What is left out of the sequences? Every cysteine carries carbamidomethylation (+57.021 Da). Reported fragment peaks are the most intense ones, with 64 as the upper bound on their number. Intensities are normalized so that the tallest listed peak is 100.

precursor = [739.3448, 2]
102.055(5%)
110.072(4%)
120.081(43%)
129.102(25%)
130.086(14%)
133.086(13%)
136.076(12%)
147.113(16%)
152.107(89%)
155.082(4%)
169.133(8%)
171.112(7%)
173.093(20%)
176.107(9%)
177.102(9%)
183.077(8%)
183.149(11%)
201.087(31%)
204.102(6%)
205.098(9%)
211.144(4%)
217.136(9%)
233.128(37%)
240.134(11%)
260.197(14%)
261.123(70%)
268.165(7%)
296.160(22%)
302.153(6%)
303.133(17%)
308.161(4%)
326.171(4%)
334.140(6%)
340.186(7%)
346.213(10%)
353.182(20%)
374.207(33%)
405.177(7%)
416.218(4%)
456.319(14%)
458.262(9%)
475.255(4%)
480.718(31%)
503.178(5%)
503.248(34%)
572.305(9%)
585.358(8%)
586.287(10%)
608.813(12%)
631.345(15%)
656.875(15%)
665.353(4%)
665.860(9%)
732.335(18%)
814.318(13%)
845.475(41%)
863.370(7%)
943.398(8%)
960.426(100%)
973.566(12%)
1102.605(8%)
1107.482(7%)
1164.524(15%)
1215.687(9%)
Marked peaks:
147.113	y(1) +K
458.262	y(3) +K(+68.03)D
572.305	y(4) +N
732.335	y(5) +C
863.370	y(6) +M
960.426	y(7) +P
480.718	y(7)(2+)
1107.482	y(8) +F
1164.524	y(9) +G
201.087	b(2) +EA
129.102	y(1)-18
130.086	y(1)-17
943.398	y(7)-17
183.077	b(2)-18
296.160	b(3)-18
353.182	b(4)-18
102.055	a(1)
173.093	a(2)
302.153	GFP internal
503.178	PMCN internal
814.318	PMCNK(+68.03)D internal
120.081	imm F
Top candidate: EALGFPMCNK(+68.03)DK [99%]
Chemical formula: C64H100N16O20S2; Calculated mass: 1476.6741 Da; Explained intensity: 41%; Organism: Escherichia coli; Neutral mass: 1476.675 Da; Residues whose order the peaks leave open: E1-A2, K10-D11

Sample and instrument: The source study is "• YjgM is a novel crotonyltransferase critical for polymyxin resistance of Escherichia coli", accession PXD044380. Sample organism: Escherichia coli. Proteins were proteolysed with trypsin. Setup: Q Exactive, HCD.